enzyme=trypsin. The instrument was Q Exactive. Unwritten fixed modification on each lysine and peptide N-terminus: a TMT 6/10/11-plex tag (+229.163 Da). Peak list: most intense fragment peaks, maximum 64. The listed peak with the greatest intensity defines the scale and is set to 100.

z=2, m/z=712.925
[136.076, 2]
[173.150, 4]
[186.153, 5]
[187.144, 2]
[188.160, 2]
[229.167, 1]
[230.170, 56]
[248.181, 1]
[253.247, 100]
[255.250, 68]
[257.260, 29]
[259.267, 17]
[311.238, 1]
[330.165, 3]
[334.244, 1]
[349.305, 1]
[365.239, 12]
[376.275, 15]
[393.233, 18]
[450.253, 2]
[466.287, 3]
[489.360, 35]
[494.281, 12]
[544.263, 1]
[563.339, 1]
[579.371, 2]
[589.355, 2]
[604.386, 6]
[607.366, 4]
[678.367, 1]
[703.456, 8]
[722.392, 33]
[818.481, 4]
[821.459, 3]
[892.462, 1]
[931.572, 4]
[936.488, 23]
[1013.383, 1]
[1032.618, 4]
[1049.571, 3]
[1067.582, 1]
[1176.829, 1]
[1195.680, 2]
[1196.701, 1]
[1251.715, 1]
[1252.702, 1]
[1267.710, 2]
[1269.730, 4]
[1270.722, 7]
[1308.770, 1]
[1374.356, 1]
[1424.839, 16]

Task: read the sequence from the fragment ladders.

Taking the precursor at m/z 712.925 with its charge of 2+, we get a neutral mass of 1423.835 Da.

y-ion ladder, read starting at the C-terminus, from H2O plus a proton (19.018):
y1 376.275: +357.257 = K(+229.16)
y2 489.360: +113.085 = L/I
y3 604.386: +115.026 = D
y4 703.456: +99.070 = V
y5 818.481: +115.025 = D
y6 931.572: +113.091 = L/I
y7 1032.618: +101.046 = T
The last y ion falls 392.22 short of MH+, which corresponds to Y with the terminal +229.16

b series, N-terminal residue first, counted from a proton (1.007):
b1 393.233: +392.226 = Y with the terminal +229.16
b2 494.281: +101.048 = T
b3 607.366: +113.085 = L/I
b4 722.392: +115.026 = D
b5 821.459: +99.067 = V
b6 936.488: +115.029 = D
b7 1049.571: +113.083 = L/I
Last b -> MH+ - H2O (whole peptide): 357.26 = K(+229.16)

The sequence assigned to this spectrum is YTLDVDLK, and its computed mass is 1423.833 Da. Caveat: nothing in these steps tells L from I.

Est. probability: 0.99
Identified fragments: cleaved tag (230.170), y2 (489.360), b4 (722.392), b6 (936.488), b1 (393.233), p (1424.839), y1 (376.275), b2 (494.281), a1 (365.239), y4 (703.456), y3 (604.386), y5 (818.481), y7 (1032.618), b3 (607.366), y6 (931.572), b5 (821.459), y6++ (466.287), b7 (1049.571), int. TLD (330.165), b3-H2O (589.355), imm. Y (136.076), a3 (579.371)